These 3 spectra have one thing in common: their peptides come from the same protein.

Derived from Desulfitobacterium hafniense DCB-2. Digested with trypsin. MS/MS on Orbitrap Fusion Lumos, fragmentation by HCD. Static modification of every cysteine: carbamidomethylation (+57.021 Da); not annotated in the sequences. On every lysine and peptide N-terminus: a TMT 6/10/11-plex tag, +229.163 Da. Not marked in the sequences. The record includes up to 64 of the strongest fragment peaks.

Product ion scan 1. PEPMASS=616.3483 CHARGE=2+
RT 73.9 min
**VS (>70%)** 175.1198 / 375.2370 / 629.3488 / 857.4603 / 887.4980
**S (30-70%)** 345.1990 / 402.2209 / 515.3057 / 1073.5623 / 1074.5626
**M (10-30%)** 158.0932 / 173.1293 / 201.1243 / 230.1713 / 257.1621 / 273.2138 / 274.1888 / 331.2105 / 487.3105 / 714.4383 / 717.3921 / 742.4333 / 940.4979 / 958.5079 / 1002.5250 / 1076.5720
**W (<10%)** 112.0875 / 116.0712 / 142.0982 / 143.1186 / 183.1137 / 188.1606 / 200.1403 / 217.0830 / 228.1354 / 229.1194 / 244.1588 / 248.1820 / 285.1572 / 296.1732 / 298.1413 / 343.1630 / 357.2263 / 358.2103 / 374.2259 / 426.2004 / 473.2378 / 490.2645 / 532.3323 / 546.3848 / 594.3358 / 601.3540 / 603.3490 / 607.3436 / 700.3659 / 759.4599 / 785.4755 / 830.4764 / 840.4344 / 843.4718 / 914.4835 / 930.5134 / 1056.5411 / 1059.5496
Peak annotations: 175.1198 = y1 | 274.1888 = y2 | 375.2370 = y3 | 490.2645 = y4 | 603.3490 = y5 | 717.3921 = y6 | 830.4764 = y7 | 887.4980 = y8 | 345.1990 = b1 | 402.2209 = b2 | 515.3057 = b3 | 629.3488 = b4 | 742.4333 = b5 | 857.4603 = b6 | 958.5079 = b7 | 158.0932 = y1-NH3 | 257.1621 = y2-NH3 | 357.2263 = y3-H2O | 358.2103 = y3-NH3 | 473.2378 = y4-NH3 | 700.3659 = y6-NH3 | 840.4344 = b6-NH3 | 940.4979 = b7-H2O | 374.2259 = a2 | 487.3105 = a3 | 601.3540 = a4 | 714.4383 = a5 | 930.5134 = a7 | 607.3436 = precursor-H2O 2+ | 173.1293 = internal TV-CO | 183.1137 = internal TV-H2O | 200.1403 = internal IN-CO | 201.1243 = internal TV | 217.0830 = internal DT | 228.1354 = internal IN | 229.1194 = internal LD | 285.1572 = internal GIN | 343.1630 = internal NLD | 112.0875 = R-NH3 immonium | 230.1713 = cleaved tag
Proposed peptide: DGINLDTVR
ID confidence: 99%

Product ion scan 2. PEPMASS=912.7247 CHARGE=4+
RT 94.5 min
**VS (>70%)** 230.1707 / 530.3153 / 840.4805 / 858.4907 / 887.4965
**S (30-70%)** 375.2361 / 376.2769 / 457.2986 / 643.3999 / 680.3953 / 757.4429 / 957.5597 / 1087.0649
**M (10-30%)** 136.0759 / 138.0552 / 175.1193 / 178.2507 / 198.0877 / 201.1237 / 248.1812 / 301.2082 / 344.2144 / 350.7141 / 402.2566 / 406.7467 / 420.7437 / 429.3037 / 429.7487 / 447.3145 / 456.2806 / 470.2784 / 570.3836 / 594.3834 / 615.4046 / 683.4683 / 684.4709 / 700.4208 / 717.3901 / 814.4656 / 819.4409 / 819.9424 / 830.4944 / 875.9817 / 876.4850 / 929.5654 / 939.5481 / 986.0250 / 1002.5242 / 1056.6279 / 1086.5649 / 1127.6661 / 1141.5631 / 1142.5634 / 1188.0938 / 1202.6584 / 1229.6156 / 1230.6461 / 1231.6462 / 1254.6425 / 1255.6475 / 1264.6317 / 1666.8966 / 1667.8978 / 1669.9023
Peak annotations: 175.1193 = y1 | 375.2361 = y3 | 717.3901 = y6 | 887.4965 = y8 | 1002.5242 = y9 | 680.3953 = y10 2+ | 819.4409 = y12 2+ | 875.9817 = y13 2+ | 986.0250 = y15 2+ | 1086.5649 = y17 2+ | 301.2082 = b1 | 402.2566 = b2 | 530.3153 = b3 | 643.3999 = b4 | 700.4208 = b5 | 757.4429 = b6 | 858.4907 = b7 | 957.5597 = b8 | 1056.6279 = b9 | 1127.6661 = b10 | 840.4805 = b7-H2O | 939.5481 = b8-H2O | 615.4046 = a4 | 830.4944 = a7 | 929.5654 = a8 | 201.1237 = internal TV | 136.0759 = Y immonium | 230.1707 = cleaved tag | 819.9424 = y12 2+ 13C | 876.4850 = y13 2+ 13C | 1087.0649 = y17 2+ 13C
Proposed peptide: ATQLGGTVVAM[Oxidation]SDSNGYIYDKDGINLDTVR
ID confidence: 99%

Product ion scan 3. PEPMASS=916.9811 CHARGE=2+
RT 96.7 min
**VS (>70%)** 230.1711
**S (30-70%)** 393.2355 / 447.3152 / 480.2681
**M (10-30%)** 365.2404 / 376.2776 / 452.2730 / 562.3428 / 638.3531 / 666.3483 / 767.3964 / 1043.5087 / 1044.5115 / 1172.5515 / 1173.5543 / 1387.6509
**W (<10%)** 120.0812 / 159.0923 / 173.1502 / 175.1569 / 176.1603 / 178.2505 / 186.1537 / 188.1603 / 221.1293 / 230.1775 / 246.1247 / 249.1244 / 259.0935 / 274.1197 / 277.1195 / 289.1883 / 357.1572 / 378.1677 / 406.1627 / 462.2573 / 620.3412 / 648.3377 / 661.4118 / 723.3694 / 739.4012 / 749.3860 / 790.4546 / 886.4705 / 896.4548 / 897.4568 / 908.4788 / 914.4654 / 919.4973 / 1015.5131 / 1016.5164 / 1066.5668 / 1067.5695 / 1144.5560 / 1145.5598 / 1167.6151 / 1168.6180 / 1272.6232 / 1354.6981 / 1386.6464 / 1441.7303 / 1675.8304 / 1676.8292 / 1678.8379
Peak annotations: 376.2776 = y1 | 447.3152 = y2 | 562.3428 = y3 | 661.4118 = y4 | 790.4546 = y5 | 919.4973 = y6 | 1066.5668 = y7 | 1167.6151 = y8 | 393.2355 = b1 | 480.2681 = b2 | 666.3483 = b3 | 767.3964 = b4 | 914.4654 = b5 | 1043.5087 = b6 | 1172.5515 = b7 | 1386.6464 = b9 | 462.2573 = b2-H2O | 648.3377 = b3-H2O | 749.3860 = b4-H2O | 896.4548 = b5-H2O | 365.2404 = a1 | 452.2730 = a2 | 638.3531 = a3 | 739.4012 = a4 | 886.4705 = a5 | 1015.5131 = a6 | 1144.5560 = a7 | 221.1293 = internal TF-CO | 246.1247 = internal SW-CO | 249.1244 = internal TF | 259.0935 = internal EE | 274.1197 = internal SW | 277.1195 = internal FE | 378.1677 = internal TFE | 406.1627 = internal FEE | 120.0812 = F immonium | 159.0923 = W immonium | 230.1711 = cleaved tag | 897.4568 = b5-H2O 13C | 1067.5695 = y7 13C
Proposed peptide: YSWTFEEVDAK
ID confidence: 99%

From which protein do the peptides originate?
Glutamate dehydrogenase (Dhaf_4852, B8G0B1).

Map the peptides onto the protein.
ATQLGGTVVAMSDSNGYIYDKDGINLDTVR (248-277), DGINLDTVR (269-277), YSWTFEEVDAK (387-397).

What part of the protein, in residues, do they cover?
9%, that is 41 of 444 residues.